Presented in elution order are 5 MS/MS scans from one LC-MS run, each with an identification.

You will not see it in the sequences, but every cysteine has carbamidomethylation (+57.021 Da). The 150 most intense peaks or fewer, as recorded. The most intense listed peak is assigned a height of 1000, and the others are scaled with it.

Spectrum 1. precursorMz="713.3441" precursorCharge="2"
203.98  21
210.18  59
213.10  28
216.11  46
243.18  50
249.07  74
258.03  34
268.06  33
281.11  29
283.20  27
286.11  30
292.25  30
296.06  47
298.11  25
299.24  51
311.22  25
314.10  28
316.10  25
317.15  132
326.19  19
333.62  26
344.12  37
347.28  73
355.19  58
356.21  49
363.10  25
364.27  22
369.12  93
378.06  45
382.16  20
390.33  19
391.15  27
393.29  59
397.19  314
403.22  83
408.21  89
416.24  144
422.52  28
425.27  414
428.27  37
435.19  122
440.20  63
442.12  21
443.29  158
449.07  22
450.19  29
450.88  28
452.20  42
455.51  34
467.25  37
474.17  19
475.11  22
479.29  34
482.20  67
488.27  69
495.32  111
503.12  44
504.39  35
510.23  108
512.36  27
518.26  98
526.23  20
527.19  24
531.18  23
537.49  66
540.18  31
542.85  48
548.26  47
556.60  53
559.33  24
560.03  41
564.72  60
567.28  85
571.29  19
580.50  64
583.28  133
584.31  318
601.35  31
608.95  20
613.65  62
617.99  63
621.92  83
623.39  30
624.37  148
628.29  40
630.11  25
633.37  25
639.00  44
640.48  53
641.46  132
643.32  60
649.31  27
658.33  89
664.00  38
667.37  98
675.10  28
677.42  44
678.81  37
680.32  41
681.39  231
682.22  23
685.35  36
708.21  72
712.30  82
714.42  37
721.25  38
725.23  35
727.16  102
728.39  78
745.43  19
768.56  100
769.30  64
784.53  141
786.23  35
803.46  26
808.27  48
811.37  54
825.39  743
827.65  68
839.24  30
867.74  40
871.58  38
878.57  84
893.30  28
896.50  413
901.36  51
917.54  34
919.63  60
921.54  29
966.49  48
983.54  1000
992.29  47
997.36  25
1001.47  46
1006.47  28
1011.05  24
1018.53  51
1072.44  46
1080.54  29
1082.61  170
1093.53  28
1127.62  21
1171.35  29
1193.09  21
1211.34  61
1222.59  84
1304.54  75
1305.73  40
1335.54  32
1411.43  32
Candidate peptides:
- AGNTVSAGSGSFGASR (confidence 0.99)
Backbone bonds with an ion: 10 of 15
Fragment matches: 390.33 (y4), 624.37 (y6), 681.39 (y7), 768.56 (y8), 825.39 (y9), 896.50 (y10), 983.54 (y11), 1082.61 (y12), 243.18 (b3), 344.12 (b4), 443.29 (b5), 601.35 (b7), 658.33 (b8), 745.43 (b9), 1093.53 (b13), 966.49 (y11-NH3), 326.19 (b4-H2O), 425.27 (b5-H2O), 512.36 (b6-H2O), 583.28 (b7-H2O), 584.31 (b7-NH3), 784.53 (b10-H2O), 1018.53 (b12-H2O), 682.22 (y7 iso1)

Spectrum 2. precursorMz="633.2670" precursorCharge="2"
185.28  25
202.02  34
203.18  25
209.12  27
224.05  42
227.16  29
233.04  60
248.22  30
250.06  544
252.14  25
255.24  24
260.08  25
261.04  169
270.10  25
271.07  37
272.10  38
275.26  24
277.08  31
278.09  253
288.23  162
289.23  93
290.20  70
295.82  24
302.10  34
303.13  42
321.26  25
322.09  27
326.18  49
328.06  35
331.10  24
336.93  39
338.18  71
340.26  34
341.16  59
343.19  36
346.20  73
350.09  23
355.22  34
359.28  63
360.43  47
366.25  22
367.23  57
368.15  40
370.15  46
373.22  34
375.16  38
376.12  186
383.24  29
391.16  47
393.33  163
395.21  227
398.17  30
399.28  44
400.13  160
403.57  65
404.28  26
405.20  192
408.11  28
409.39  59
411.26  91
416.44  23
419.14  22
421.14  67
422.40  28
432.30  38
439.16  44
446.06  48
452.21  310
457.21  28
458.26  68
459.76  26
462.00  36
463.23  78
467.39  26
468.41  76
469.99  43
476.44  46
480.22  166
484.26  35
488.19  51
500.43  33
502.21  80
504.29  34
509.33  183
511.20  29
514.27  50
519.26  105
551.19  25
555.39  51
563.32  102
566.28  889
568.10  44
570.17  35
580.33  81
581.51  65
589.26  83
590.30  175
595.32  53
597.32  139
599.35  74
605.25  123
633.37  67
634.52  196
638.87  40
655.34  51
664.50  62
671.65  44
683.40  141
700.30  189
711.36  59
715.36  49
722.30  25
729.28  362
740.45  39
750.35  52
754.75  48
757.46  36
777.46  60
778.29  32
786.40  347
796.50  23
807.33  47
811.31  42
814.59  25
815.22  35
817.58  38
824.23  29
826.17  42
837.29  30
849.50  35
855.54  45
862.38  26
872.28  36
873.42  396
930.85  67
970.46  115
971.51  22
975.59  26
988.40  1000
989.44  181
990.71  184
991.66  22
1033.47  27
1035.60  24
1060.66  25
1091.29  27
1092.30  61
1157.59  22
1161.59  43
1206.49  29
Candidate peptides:
- NYDSGYGGGGYR (confidence 0.99)
Backbone bonds with an ion: 9 of 11
Fragment matches: 338.18 (y2), 395.21 (y3), 452.21 (y4), 509.33 (y5), 566.28 (y6), 729.28 (y7), 786.40 (y8), 873.42 (y9), 988.40 (y10), 278.09 (b2), 480.22 (b4), 700.30 (b6), 970.46 (y10-H2O), 260.08 (b2-H2O), 261.04 (b2-NH3), 375.16 (b3-H2O), 376.12 (b3-NH3), 463.23 (b4-NH3), 519.26 (b5-H2O), 250.06 (a2), 989.44 (y10 iso1)

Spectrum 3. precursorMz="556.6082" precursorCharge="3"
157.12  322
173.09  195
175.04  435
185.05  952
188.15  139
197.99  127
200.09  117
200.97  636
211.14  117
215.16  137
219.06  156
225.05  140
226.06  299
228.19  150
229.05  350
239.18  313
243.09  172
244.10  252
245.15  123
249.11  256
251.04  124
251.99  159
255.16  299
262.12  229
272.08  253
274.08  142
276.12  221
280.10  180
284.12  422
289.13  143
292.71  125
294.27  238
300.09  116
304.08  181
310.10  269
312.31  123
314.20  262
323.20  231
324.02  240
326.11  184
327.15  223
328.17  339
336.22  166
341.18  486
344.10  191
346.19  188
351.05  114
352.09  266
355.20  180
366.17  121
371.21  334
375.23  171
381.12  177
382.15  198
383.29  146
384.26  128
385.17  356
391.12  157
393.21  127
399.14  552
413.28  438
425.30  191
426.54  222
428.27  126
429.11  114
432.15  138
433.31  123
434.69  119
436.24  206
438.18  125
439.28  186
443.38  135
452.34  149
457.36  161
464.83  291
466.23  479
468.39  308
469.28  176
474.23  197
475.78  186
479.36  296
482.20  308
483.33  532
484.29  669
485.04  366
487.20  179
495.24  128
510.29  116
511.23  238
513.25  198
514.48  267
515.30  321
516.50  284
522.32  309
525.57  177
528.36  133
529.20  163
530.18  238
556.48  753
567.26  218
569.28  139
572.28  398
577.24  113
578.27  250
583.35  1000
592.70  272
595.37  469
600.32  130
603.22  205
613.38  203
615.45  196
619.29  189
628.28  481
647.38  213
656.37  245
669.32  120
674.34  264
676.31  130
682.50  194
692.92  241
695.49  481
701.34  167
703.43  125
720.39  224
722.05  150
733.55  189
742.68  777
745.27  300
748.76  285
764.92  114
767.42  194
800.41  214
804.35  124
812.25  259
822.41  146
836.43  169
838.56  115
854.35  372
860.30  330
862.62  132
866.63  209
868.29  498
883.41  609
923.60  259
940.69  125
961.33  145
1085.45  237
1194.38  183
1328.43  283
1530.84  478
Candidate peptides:
- AIVEAVPQDAAHMCR (confidence 0.99)
Backbone bonds with an ion: 12 of 14
Fragment matches: 175.04 (y1), 466.23 (y3), 603.22 (y4), 674.34 (y5), 745.27 (y6), 860.30 (y7), 1085.45 (y9), 628.28 (y11++), 692.92 (y12++), 742.68 (y13++), 185.05 (b2), 284.12 (b3), 413.28 (b4), 484.29 (b5), 583.35 (b6), 341.18 (b7++), 157.12 (a2 or y1-H2O)

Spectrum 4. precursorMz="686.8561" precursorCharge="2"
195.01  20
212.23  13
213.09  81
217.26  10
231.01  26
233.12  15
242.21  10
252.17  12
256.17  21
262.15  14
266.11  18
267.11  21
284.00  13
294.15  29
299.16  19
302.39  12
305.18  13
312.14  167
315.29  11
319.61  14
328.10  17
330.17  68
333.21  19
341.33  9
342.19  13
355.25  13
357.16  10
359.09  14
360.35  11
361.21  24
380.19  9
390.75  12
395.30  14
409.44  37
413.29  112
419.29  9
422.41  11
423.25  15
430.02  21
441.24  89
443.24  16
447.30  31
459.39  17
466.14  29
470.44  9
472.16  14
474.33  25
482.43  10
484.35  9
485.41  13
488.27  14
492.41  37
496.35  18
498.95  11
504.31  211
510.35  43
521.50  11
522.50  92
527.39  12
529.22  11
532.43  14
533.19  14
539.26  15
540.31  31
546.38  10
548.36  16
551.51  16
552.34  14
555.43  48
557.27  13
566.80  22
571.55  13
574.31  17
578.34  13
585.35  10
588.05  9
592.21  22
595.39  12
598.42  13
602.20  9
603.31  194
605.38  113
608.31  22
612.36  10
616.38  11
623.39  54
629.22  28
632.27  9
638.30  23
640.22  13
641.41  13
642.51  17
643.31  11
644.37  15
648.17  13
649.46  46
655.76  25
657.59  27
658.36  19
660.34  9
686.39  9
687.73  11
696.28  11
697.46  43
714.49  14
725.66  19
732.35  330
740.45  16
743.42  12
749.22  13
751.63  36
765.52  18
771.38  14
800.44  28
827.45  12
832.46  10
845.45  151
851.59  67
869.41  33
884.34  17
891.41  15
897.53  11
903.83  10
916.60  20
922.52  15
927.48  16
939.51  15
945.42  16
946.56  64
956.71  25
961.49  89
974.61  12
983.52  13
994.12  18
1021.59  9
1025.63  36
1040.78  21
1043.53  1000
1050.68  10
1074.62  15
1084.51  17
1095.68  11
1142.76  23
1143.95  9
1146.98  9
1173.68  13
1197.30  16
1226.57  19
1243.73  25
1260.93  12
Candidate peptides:
- ETVPTLEVGNADK (confidence 0.99)
Backbone bonds with an ion: 9 of 12
Fragment matches: 447.30 (y4), 504.31 (y5), 603.31 (y6), 732.35 (y7), 845.45 (y8), 946.56 (y9), 1043.53 (y10), 522.50 (y10++), 1243.73 (y12), 231.01 (b2), 330.17 (b3), 869.41 (b8), 1025.63 (y10-H2O), 213.09 (b2-H2O), 312.14 (b3-H2O), 510.35 (b5-H2O), 623.39 (b6-H2O), 851.59 (b8-H2O)

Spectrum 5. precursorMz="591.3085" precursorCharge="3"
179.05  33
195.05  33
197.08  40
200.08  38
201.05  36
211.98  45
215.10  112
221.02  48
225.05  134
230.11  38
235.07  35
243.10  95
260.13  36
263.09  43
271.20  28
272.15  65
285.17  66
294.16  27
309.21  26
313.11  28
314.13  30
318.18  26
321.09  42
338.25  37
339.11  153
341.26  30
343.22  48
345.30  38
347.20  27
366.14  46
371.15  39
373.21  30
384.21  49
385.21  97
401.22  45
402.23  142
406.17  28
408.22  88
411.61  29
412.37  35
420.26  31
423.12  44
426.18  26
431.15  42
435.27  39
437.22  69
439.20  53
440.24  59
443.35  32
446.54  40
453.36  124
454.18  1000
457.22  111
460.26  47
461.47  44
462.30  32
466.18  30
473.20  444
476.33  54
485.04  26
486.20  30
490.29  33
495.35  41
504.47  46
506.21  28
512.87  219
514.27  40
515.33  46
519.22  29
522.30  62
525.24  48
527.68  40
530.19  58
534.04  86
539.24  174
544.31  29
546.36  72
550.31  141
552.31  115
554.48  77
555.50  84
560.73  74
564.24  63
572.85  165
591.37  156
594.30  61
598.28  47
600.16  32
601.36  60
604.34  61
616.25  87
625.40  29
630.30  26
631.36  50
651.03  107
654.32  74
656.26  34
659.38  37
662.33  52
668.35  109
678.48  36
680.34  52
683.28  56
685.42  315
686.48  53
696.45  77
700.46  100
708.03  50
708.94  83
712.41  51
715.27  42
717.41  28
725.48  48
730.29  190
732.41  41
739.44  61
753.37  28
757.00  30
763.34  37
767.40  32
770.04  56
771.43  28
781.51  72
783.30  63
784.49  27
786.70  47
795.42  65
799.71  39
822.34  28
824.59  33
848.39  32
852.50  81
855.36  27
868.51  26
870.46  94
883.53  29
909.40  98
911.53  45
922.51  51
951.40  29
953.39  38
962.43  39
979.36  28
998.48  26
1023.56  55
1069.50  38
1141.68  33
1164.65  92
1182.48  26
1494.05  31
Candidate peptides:
- EINDLYDSHLVANLR (confidence 0.99)
Backbone bonds with an ion: 8 of 14
Fragment matches: 402.23 (y3), 473.20 (y4), 685.42 (y6), 909.40 (y8), 512.87 (y9++), 594.30 (y10++), 651.03 (y11++), 243.10 (b2), 384.21 (y3-H2O), 385.21 (y3-NH3), 668.35 (y6-NH3), 225.05 (b2-H2O), 339.11 (b3-H2O), 454.18 (b4-H2O), 730.29 (b6-H2O), 215.10 (a2), 686.48 (y6 iso1)

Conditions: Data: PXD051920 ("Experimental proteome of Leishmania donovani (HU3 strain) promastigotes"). The sample was sourced from Leishmania donovani. Deep proteome profiling of Leishmania donovani HU3 promastigotes used for proteogenomic re-annotation of the genome, including new protein-coding genes, N-terminal extensions and post-translational modifications. A single cultured sample was digested by different procedures (S-Trap or in-gel, trypsin or chymotrypsin) and analysed by LC-MS/MS; there are no experimental groups. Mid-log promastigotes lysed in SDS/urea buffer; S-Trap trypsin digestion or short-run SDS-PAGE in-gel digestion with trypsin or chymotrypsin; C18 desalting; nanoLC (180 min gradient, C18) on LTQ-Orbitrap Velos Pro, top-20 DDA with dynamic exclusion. The sample: strain: HU3; material: promastigote cells; time: mid-logarithmic growth phase; medium: RPMI with 10% fetal bovine serum and hemin. Proteins were subjected to digestion with trypsin. Measured on LTQ Orbitrap Velos. Fragment m/z values are accurate only to about 0.5.